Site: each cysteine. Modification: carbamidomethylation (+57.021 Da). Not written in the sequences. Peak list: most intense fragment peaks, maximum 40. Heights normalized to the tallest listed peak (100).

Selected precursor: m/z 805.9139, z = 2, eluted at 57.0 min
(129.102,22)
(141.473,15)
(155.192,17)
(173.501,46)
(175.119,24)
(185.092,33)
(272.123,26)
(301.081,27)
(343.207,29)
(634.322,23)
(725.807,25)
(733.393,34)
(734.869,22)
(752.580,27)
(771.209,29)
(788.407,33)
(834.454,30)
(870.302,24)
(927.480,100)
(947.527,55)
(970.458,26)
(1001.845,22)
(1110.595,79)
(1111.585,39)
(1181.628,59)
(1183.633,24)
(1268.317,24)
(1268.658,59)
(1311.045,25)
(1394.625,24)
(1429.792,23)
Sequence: SPSASAYLTVQYPAR
Est. probability: 0.99
Competing matches: none
Calculated monoisotopic mass: 1609.8100 Da
Intensity explained: 43%
Organism: Mus musculus
Observed mass: 1609.813 Da
Stretches of unproven order: S1-P2, Q11-Y12, P13-A14
Identified fragments: y1 at 175.119, b2 at 185.092, b3 at 272.123, y3 at 343.207, y5 at 634.322, y6 at 733.393, y7 at 834.454, y8 at 947.527, y9 at 1110.595, y10 at 1181.628, y11 at 1268.658

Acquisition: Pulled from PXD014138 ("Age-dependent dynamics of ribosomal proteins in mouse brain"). Source organism: Mus musculus. Recorded for this sample: strain: CD-1 IGS. Enzyme used for proteolysis: trypsin. Note that the instrument was Orbitrap Fusion.